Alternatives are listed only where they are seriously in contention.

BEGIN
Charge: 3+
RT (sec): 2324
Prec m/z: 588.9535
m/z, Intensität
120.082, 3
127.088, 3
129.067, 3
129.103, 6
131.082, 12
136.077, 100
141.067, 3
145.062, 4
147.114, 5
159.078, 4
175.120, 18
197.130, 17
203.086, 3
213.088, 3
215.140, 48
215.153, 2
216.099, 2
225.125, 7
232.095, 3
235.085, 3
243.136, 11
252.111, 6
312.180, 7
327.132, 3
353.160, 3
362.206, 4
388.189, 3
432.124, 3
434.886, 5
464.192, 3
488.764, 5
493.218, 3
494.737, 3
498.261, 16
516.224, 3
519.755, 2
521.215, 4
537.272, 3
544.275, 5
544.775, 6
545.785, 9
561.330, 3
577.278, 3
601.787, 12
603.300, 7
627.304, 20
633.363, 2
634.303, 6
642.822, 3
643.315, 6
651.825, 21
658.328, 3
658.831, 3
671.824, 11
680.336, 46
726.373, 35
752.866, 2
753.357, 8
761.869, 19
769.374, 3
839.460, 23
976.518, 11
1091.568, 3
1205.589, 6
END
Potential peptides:
- ELYGPDNHLVEWHR - 99%
Modifications: none | Mass error: +0.4 ppm | Explained intensity: 77% | Backbone bonds with an ion: 12 of 13 | Organism: Trichoplusia ni | Precursor neutral mass: 1763.839 Da | Residues the ladder does not order: E1-L2
Annotation: 136.077 = Imm-Y | 215.140 = a2 | 680.336 = y11(2+) | 726.373 = y5 | 839.460 = y6 | 651.825 = y10(2+) | 627.304 = y4 | 761.869 = y12(2+) | 175.120 = y1 | 498.261 = y3 | 976.518 = y7 | 671.824 = y11-17(2+) | 243.136 = b2 | 545.785 = y8(2+) | 753.357 = y12-17(2+) | 312.180 = y2 | 603.300 = y9(2+) | 225.125 = b2-18 | 634.303 = b11(2+) | 643.315 = y10-17(2+) | 1205.589 = y9 | 252.111 = int NH | 488.764 = y7(2+) | 464.192 = int PDNH | 577.278 = int PDNHL | 537.272 = y8-17(2+) | 388.189 = b3-18 | 642.822 = y10-18(2+) | 213.088 = int PD | 327.132 = int PDN | 752.866 = y12-18(2+)

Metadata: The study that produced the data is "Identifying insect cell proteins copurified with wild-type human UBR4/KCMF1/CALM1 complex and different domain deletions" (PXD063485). The sample comes from Trichoplusia ni. Conditions of this sample: strain: High Five cells; material: purified recombinant human UBR4/KCMF1/CALM1 complex with copurified insect proteins; extract: HisTrap affinity and size-exclusion purification. Proteolysis: trypsin. Peptides were fragmented with HCD and the spectra were recorded on Orbitrap Exploris 480.